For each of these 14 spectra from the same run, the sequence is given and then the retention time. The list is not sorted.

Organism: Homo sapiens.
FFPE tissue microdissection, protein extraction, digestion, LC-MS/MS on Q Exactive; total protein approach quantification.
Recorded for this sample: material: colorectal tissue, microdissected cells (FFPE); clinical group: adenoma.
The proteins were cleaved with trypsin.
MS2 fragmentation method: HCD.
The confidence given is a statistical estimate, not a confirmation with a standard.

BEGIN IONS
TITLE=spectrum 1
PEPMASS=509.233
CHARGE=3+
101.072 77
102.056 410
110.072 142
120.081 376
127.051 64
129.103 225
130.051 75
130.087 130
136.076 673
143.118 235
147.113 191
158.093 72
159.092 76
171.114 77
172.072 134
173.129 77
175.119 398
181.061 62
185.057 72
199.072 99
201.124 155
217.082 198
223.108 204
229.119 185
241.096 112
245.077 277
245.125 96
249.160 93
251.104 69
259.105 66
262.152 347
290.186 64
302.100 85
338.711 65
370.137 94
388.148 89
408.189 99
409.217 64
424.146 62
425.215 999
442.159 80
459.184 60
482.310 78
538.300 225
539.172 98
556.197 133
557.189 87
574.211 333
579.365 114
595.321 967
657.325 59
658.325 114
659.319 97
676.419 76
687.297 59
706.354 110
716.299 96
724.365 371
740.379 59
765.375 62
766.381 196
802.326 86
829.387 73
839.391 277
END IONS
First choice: NGSEADIDEGLYSR 0.99
Matched peaks:
- 102.056: E immonium
- 136.076: Y immonium
- 143.118: internal GL-CO
- 158.093: y1-NH3
- 171.114: internal GL
- 172.072: b2
- 175.119: y1
- 199.072: internal SE-H2O
- 201.124: internal DI-CO
- 217.082: internal SE
- 223.108: internal YS-CO
- 229.119: internal DI
- 241.096: b3-H2O
- 245.077: internal DE
- 245.125: y2-NH3
- 251.104: internal YS
- 259.105: b3
- 262.152: y2
- 302.100: internal DEG
- 370.137: b4-H2O
- 388.148: b4
- 408.189: y3-NH3
- 425.215: y3
- 442.159: b5-NH3
- 459.184: b5
- 538.300: y4
- 556.197: b6-H2O
- 557.189: b6-NH3
- 574.211: b6
- 595.321: y5
- 687.297: b7
- 706.354: y6-H2O
- 724.365: y6
- 802.326: b8
- 839.391: y7
Recorded at 87.9 min

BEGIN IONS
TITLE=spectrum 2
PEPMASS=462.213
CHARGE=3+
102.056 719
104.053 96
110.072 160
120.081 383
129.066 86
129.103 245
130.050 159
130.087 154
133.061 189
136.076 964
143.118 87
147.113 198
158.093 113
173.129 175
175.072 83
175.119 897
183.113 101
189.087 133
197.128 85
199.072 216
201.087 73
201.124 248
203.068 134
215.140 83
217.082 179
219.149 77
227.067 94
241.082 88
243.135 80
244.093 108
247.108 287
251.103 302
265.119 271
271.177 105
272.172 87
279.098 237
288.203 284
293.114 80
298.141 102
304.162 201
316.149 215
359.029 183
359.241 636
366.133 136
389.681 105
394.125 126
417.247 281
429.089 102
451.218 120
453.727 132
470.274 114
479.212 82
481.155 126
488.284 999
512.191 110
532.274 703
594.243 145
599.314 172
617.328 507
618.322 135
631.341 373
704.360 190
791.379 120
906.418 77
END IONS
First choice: LSDYDSSEEAIR 0.99
Matched peaks:
- 102.056: E immonium
- 136.076: Y immonium
- 158.093: y1-NH3
- 173.129: a2
- 175.072: internal SS
- 175.119: y1
- 183.113: b2-H2O
- 189.087: internal SE-CO
- 199.072: internal SE-H2O
- 201.087: internal EA
- 201.124: b2
- 203.068: internal SD
- 217.082: internal SE
- 251.103: internal DY-CO
- 271.177: y2-NH3
- 279.098: internal DY
- 288.203: y2
- 298.141: b3-H2O
- 316.149: b3
- 359.241: y3
- 366.133: internal SDY
- 394.125: internal DYD
- 451.218: a4
- 470.274: y4-H2O
- 479.212: b4
- 481.155: internal SDYD
- 488.284: y4
- 594.243: b5
- 599.314: y5-H2O
- 617.328: y5
- 704.360: y6
- 906.418: y8
Recorded at 72.3 min

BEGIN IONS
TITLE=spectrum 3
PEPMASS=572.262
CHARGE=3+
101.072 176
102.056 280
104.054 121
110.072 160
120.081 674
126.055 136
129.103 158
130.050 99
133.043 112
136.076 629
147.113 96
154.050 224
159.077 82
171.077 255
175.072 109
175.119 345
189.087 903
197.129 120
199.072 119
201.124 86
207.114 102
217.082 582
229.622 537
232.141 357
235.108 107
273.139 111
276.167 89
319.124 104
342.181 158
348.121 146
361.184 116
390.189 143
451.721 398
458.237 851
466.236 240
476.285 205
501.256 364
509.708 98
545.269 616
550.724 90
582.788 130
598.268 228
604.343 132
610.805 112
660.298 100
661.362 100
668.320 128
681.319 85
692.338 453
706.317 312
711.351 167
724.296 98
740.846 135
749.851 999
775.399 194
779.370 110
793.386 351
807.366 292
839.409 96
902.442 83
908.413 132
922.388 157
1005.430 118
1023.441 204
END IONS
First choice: SEYDRGVN[+0.9840]TFSPEGR 0.99
Matched peaks:
- 102.056: E immonium
- 120.081: F immonium
- 136.076: Y immonium
- 175.119: y1
- 189.087: a2
- 199.072: b2-H2O
- 207.114: internal FS-CO
- 217.082: b2
- 229.622: y4++
- 232.141: y2
- 235.108: internal FS
- 273.139: y5++
- 361.184: y3
- 458.237: y4
- 545.269: y5
- 610.805: y11++
- 668.320: y12++
- 692.338: y6
- 740.846: y13-H2O++
- 749.851: y13++
- 779.370: a7
- 793.386: y7
- 807.366: b7
- 908.413: y8
- 922.388: b8
- 1005.430: b9-H2O
- 1023.441: b9
Recorded at 79.7 min

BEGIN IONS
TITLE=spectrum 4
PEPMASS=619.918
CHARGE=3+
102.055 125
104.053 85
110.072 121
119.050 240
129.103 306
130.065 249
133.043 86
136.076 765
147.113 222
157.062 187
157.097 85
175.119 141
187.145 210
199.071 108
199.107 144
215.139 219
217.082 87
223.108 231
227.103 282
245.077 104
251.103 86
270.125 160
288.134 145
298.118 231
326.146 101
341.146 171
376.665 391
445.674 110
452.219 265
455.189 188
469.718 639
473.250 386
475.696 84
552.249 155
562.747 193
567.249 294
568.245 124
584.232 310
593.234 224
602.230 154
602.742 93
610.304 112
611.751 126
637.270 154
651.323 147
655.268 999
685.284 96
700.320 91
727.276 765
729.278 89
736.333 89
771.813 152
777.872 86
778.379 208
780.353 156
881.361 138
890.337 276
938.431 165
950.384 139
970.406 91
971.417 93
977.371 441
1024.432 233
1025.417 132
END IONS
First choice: STHEEAPESYC[+57.0215]DSSMK 0.99
Matched peaks:
- 102.055: E immonium
- 104.053: M immonium
- 110.072: H immonium
- 129.103: y1-H2O
- 133.043: C(cam) immonium
- 136.076: Y immonium
- 147.113: y1
- 199.071: internal ES-H2O
- 199.107: internal PE-CO
- 217.082: internal ES
- 223.108: internal SY-CO
- 227.103: internal PE
- 251.103: internal SY
- 326.146: b3
- 376.665: b7++
- 445.674: y7++
- 452.219: y4
- 455.189: b4
- 475.696: b9-H2O++
- 567.249: y5
- 584.232: b5
- 593.234: y10-H2O++
- 655.268: b6
- 727.276: y6
- 881.361: b8
- 890.337: y7
- 950.384: b9-H2O
- 977.371: y8
Recorded at 52.6 min

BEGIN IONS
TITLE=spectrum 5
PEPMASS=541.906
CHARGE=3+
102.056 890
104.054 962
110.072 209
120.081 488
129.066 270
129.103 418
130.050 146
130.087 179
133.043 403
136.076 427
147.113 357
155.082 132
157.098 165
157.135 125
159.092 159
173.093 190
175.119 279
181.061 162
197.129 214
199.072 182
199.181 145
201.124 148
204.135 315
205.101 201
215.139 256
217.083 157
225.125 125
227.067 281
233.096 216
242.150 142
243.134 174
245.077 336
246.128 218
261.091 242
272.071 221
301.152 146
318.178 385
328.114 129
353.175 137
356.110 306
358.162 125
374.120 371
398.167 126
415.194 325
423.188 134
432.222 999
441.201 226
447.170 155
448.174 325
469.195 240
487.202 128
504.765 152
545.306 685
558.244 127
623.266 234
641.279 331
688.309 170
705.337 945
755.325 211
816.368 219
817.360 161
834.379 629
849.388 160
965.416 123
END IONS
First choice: EDEIATMEC[+57.0215]INNGK 0.99
Matched peaks:
- 102.056: a1
- 104.054: M immonium
- 129.103: y1-H2O
- 130.087: y1-NH3
- 133.043: C(cam) immonium
- 147.113: y1
- 155.082: internal AT-H2O
- 173.093: internal AT
- 204.135: y2
- 205.101: internal TM-CO
- 215.139: internal EI-CO
- 217.083: a2
- 225.125: internal EI-H2O
- 227.067: b2-H2O
- 233.096: internal TM
- 243.134: internal EI
- 245.077: b2
- 261.091: internal ME
- 301.152: y3-NH3
- 318.178: y3
- 353.175: y6++
- 356.110: b3-H2O
- 358.162: internal DEI
- 374.120: b3
- 415.194: y4-NH3
- 432.222: y4
- 469.195: b4-H2O
- 487.202: b4
- 545.306: y5
- 558.244: b5
- 641.279: b6-H2O
- 688.309: y6-NH3
- 705.337: y6
- 816.368: y7-H2O
- 817.360: y7-NH3
- 834.379: y7
- 965.416: y8
Recorded at 99.2 min

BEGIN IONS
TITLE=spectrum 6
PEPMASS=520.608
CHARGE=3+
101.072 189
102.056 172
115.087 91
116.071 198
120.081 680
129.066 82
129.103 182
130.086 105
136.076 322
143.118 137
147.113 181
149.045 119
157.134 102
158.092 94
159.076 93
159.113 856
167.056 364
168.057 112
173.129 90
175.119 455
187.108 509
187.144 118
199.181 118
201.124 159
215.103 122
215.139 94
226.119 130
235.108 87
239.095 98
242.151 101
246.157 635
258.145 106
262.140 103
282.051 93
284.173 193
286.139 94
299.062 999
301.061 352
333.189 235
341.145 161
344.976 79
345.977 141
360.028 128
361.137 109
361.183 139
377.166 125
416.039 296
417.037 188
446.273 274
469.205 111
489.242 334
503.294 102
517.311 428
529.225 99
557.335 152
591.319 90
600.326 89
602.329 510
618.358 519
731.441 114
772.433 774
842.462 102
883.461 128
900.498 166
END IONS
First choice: SVASDSLQGLLQDAR 0.99
Matched peaks:
- 101.072: Q immonium
- 158.092: y1-NH3
- 159.113: a2
- 175.119: y1
- 187.108: b2
- 246.157: y2
- 258.145: b3
- 361.137: internal ASDS
- 361.183: y3
- 489.242: y4
- 529.225: b6-H2O
- 602.329: y5
- 772.433: y7
- 883.461: y8-NH3
- 900.498: y8
Recorded at 158.0 min

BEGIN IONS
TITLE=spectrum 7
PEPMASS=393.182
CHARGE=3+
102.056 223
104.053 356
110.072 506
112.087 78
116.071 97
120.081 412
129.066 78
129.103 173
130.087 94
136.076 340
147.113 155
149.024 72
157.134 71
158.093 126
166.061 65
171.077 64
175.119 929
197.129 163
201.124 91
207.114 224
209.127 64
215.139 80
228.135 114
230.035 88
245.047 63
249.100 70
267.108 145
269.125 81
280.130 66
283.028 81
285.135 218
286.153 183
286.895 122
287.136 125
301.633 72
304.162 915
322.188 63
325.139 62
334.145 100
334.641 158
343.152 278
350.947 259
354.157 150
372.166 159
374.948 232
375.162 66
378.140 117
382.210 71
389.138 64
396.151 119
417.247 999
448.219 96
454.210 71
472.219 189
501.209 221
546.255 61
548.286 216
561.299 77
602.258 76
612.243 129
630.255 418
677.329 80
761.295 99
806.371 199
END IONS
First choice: SFHEEMLER 0.99
Matched peaks:
- 102.056: E immonium
- 104.053: M immonium
- 110.072: H immonium
- 112.087: R-NH3 immonium
- 120.081: F immonium
- 158.093: y1-NH3
- 175.119: y1
- 207.114: a2
- 209.127: y3++
- 249.100: internal HE-H2O
- 267.108: internal HE
- 285.135: internal FH
- 286.153: y2-H2O
- 287.136: y2-NH3
- 304.162: y2
- 354.157: b3-H2O
- 372.166: b3
- 378.140: internal HEE-H2O
- 396.151: internal HEE
- 417.247: y3
- 472.219: y7++
- 501.209: b4
- 548.286: y4
- 602.258: a5
- 612.243: b5-H2O
- 630.255: b5
- 677.329: y5
- 761.295: b6
- 806.371: y6
Recorded at 71.9 min

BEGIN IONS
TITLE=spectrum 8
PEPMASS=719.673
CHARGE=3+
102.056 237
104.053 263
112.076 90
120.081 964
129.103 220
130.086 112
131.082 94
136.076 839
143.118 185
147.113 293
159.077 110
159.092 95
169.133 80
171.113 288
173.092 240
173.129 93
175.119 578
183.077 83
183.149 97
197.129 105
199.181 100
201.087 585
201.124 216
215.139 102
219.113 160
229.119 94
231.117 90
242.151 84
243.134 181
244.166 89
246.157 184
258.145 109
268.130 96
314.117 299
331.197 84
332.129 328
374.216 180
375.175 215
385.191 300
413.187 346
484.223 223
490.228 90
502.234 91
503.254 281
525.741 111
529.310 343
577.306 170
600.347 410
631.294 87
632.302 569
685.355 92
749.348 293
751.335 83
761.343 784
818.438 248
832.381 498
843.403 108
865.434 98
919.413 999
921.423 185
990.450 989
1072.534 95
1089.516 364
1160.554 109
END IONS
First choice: EAMVAFFNSAVASAEEEQAR 0.99
Matched peaks:
- 102.056: a1
- 104.053: M immonium
- 120.081: F immonium
- 131.082: internal SA-CO
- 143.118: internal VA-CO
- 159.077: internal SA
- 171.113: internal VA
- 173.092: a2
- 175.119: y1
- 183.077: b2-H2O
- 201.087: b2
- 219.113: internal AF
- 231.117: internal MV
- 242.151: internal AVA
- 246.157: y2
- 258.145: internal SAV
- 314.117: b3-H2O
- 332.129: b3
- 374.216: y3
- 413.187: b4-H2O
- 484.223: b5-H2O
- 502.234: b5
- 503.254: y4
- 631.294: b6-H2O
- 632.302: y5
- 761.343: y6
- 832.381: y7
- 919.413: y8
- 990.450: y9
- 1089.516: y10
- 1160.554: y11
Recorded at 198.6 min

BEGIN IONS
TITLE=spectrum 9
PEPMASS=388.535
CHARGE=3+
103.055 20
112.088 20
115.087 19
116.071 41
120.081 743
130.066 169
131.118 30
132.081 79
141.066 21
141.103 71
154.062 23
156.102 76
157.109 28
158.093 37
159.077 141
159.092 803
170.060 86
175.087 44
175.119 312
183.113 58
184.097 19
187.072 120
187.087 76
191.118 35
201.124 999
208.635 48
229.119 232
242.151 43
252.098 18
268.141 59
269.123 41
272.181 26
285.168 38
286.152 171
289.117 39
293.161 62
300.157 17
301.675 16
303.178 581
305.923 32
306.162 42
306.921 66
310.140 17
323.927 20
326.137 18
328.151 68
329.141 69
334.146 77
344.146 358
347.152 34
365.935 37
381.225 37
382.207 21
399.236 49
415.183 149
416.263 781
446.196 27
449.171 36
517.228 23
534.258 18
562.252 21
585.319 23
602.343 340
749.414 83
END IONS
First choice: DIDAFWLQR 0.99
Matched peaks:
- 112.088: R-NH3 immonium
- 120.081: F immonium
- 157.109: y1-H2O
- 158.093: y1-NH3
- 159.077: internal DA-CO
- 159.092: W immonium
- 175.119: y1
- 187.072: internal DA
- 201.124: a2
- 208.635: y3++
- 229.119: b2
- 242.151: internal LQ
- 285.168: y2-H2O
- 286.152: y2-NH3
- 293.161: y4-NH3++
- 300.157: internal IDA
- 301.675: y4++
- 303.178: y2
- 326.137: b3-H2O
- 344.146: b3
- 399.236: y3-NH3
- 415.183: b4
- 416.263: y3
- 534.258: a5
- 562.252: b5
- 585.319: y4-NH3
- 602.343: y4
- 749.414: y5
Recorded at 172.2 min

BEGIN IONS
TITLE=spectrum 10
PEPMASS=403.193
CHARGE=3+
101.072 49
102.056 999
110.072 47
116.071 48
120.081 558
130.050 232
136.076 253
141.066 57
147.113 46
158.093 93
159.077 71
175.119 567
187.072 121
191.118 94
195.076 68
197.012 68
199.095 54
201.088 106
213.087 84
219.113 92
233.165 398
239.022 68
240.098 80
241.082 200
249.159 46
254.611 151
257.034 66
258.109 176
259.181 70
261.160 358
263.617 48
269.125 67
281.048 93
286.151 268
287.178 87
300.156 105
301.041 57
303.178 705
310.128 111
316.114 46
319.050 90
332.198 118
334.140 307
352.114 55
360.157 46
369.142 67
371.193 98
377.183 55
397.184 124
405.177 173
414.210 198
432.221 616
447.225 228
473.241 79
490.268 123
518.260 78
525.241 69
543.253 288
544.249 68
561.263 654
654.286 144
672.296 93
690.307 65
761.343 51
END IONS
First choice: LFADAEEEQR 0.99
Matched peaks:
- 101.072: Q immonium
- 102.056: E immonium
- 120.081: F immonium
- 158.093: y1-NH3
- 159.077: internal AD-CO
- 175.119: y1
- 187.072: internal AD
- 191.118: internal FA-CO
- 201.088: internal AE
- 219.113: internal FA
- 233.165: a2
- 240.098: internal EQ-H2O
- 258.109: internal EQ
- 261.160: b2
- 286.151: y2-NH3
- 303.178: y2
- 316.114: internal DAE
- 332.198: b3
- 334.140: internal FAD
- 397.184: parent-H2O+++
- 405.177: internal FADA
- 414.210: y3-H2O
- 432.221: y3
- 447.225: b4
- 490.268: a5
- 518.260: b5
- 543.253: y4-H2O
- 561.263: y4
- 672.296: y5-H2O
- 690.307: y5
- 761.343: y6
Recorded at 67.8 min

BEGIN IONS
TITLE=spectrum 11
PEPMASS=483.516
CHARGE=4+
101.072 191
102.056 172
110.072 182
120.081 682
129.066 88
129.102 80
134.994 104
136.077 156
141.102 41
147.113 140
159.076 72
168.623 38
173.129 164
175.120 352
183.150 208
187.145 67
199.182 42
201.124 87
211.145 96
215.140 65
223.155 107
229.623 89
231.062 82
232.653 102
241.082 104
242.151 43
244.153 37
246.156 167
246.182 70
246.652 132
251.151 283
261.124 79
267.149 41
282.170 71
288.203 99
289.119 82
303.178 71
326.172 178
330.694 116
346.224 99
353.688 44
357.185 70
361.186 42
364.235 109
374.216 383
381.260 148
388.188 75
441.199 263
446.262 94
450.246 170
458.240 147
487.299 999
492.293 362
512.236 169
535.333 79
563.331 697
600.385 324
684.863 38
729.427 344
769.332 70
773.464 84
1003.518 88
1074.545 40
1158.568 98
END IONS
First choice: HLLQAPLDDAQEILQAR 0.99
Matched peaks:
- 101.072: Q immonium
- 102.056: E immonium
- 110.072: H immonium
- 175.120: y1
- 183.150: internal PL-CO
- 211.145: internal PL
- 223.155: a2
- 231.062: internal DD
- 242.151: internal LQ
- 244.153: y4++
- 246.156: y2
- 246.652: b4++
- 251.151: b2
- 282.170: b5++
- 326.172: internal PLD
- 330.694: b6++
- 346.224: b3-H2O
- 357.185: y3-NH3
- 364.235: b3
- 374.216: y3
- 441.199: internal PLDD
- 487.299: y4
- 492.293: b4
- 512.236: internal PLDDA
- 535.333: a5
- 563.331: b5
- 600.385: y5
- 684.863: y12++
- 729.427: y6
- 773.464: b7
- 1003.518: b9
- 1074.545: b10
- 1158.568: y10
Recorded at 175.5 min

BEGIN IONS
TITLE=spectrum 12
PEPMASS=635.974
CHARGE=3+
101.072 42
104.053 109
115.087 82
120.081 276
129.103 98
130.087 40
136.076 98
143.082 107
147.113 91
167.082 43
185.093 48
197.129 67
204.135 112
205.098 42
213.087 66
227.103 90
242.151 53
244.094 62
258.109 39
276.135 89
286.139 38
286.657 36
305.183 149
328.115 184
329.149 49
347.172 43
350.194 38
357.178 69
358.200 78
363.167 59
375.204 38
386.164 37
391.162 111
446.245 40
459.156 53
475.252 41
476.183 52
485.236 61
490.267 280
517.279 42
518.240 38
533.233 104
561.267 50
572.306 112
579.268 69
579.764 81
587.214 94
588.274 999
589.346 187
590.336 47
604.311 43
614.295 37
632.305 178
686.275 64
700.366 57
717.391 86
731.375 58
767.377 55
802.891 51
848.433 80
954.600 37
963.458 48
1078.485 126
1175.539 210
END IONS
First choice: AAVDAGFVPN[+0.9840]DMQVGQTGK 0.99
Matched peaks:
- 101.072: Q immonium
- 104.053: M immonium
- 115.087: a2
- 120.081: F immonium
- 129.103: y1-H2O
- 130.087: y1-NH3
- 143.082: b2
- 147.113: y1
- 185.093: internal PN[+0.9840]-CO
- 197.129: internal VP
- 204.135: y2
- 205.098: internal GF
- 213.087: internal PN[+0.9840]
- 242.151: b3
- 244.094: internal DAG
- 276.135: internal AGF
- 286.139: internal AVD
- 286.657: y6-NH3++
- 305.183: y3
- 328.115: internal PN[+0.9840]D
- 350.194: y7-H2O++
- 357.178: b4
- 375.204: internal AGFV
- 391.162: internal DAGF
- 459.156: internal PN[+0.9840]DM
- 485.236: b6
- 490.267: y5
- 572.306: y6-NH3
- 579.268: y11-H2O++
- 579.764: y11-NH3++
- 587.214: internal PN[+0.9840]DMQ
- 588.274: y11++
- 604.311: a7
- 614.295: b7-H2O
- 632.305: b7
- 700.366: y7-NH3
- 717.391: y7
- 731.375: b8
- 848.433: y8
- 963.458: y9
- 1078.485: y10
- 1175.539: y11
Recorded at 124.7 min

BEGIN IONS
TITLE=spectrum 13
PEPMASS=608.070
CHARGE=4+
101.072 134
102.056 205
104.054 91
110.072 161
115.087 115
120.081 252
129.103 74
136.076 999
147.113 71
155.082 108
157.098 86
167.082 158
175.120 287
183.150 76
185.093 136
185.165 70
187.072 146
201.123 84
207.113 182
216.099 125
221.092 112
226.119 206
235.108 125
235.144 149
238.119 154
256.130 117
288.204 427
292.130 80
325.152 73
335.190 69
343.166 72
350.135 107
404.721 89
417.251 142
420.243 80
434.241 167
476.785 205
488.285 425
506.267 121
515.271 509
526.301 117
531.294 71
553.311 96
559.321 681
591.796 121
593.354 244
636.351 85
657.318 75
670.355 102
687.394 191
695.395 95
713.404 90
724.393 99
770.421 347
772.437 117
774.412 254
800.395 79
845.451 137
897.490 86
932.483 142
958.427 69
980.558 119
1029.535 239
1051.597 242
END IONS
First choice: YVIHTVGPIAYGEPSASQAAELR 0.99
Matched peaks:
- 101.072: Q immonium
- 102.056: E immonium
- 110.072: H immonium
- 129.103: internal VG-CO
- 136.076: Y immonium
- 155.082: internal GP
- 157.098: internal VG
- 167.082: internal PS-H2O
- 175.120: y1
- 185.093: internal PS
- 187.072: internal GE
- 201.123: internal TV
- 207.113: internal AY-CO
- 216.099: internal SQ
- 221.092: internal YG
- 235.108: internal AY
- 235.144: a2
- 238.119: internal PSA-H2O
- 256.130: internal PSA
- 288.204: y2
- 292.130: internal AYG
- 335.190: y6-H2O++
- 350.135: internal YGE
- 417.251: y3
- 434.241: b8++
- 488.285: y4
- 506.267: y10-H2O++
- 515.271: y10++
- 526.301: b10++
- 559.321: y5
- 636.351: b12++
- 670.355: y6-NH3
- 695.395: b6-H2O
- 713.404: b6
- 770.421: b7
- 774.412: y7
- 845.451: y8
- 932.483: y9
- 980.558: b9
- 1029.535: y10
- 1051.597: b10
Recorded at 134.8 min

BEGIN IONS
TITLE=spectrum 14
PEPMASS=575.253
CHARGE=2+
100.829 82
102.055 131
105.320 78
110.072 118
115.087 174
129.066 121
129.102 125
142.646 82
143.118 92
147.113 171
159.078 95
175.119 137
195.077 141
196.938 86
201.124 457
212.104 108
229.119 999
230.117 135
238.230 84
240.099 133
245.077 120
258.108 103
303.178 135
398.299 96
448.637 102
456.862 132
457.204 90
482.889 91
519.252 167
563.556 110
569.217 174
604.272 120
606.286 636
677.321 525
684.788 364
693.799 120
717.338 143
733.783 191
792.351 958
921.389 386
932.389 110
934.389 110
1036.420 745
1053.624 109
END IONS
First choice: IDEN[+0.9840]ASSEQR 0.90
Matched peaks:
- 102.055: E immonium
- 159.078: internal AS
- 175.119: y1
- 201.124: a2
- 229.119: b2
- 240.099: internal EQ-H2O
- 245.077: internal DE
- 258.108: internal EQ
- 303.178: y2
- 519.252: y4
- 606.286: y5
- 677.321: y6
- 792.351: y7
- 921.389: y8
- 1036.420: y9
Recorded at 27.7 min